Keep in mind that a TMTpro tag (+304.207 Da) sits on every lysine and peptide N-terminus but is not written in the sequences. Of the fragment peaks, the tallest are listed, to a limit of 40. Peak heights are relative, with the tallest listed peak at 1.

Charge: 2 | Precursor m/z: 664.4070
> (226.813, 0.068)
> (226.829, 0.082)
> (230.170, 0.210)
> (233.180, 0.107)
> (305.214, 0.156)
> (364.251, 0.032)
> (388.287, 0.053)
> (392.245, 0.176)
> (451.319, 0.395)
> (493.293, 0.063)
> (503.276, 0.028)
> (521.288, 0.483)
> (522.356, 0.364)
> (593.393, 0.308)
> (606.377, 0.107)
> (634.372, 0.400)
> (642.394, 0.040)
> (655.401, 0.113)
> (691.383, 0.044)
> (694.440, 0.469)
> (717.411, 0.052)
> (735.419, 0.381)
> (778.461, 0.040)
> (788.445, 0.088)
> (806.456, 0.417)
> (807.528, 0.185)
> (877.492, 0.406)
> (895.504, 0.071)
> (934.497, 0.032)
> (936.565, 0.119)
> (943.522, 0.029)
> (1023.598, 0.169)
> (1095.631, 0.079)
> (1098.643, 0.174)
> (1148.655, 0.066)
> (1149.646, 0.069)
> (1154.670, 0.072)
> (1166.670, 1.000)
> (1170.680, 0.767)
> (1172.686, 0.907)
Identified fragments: 305.214 -> whole tag; 364.251 -> a1; 392.245 -> b1; 451.319 -> y1; 493.293 -> a2; 503.276 -> b2-H2O; 521.288 -> b2; 522.356 -> y2; 593.393 -> y3; 606.377 -> a3; 634.372 -> b3; 655.401 -> prec-H2O(2+); 694.440 -> y4; 717.411 -> b4-H2O; 735.419 -> b4; 778.461 -> a5; 788.445 -> b5-H2O; 806.456 -> b5; 807.528 -> y5; 877.492 -> b6; 936.565 -> y6
Best match: SEITAAK
Confidence in the match: 99%
PTMs: only the fixed ones
Error: -0.7 ppm
Bonds covered: 6 of 6
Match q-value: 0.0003
From protein: Uncharacterized protein (Bd0161, Q6MRC7)
Position in protein: 84-90
Order not shown by the fragments: none

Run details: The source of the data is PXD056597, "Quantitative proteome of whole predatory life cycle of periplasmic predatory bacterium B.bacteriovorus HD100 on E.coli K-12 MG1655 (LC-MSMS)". The material is from Bdellovibrio bacteriovorus HD100. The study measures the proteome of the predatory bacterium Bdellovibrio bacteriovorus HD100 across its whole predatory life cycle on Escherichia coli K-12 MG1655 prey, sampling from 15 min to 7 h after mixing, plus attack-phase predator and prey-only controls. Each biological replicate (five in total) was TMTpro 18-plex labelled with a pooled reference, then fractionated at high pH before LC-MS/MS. The sample: strain: HD100 and K-12 MG1655; material: cell pellet; genotype: wild type; medium: Ca/HEPES buffer. The proteins were cleaved with trypsin. The experiment used Orbitrap Fusion Lumos as its mass spectrometer.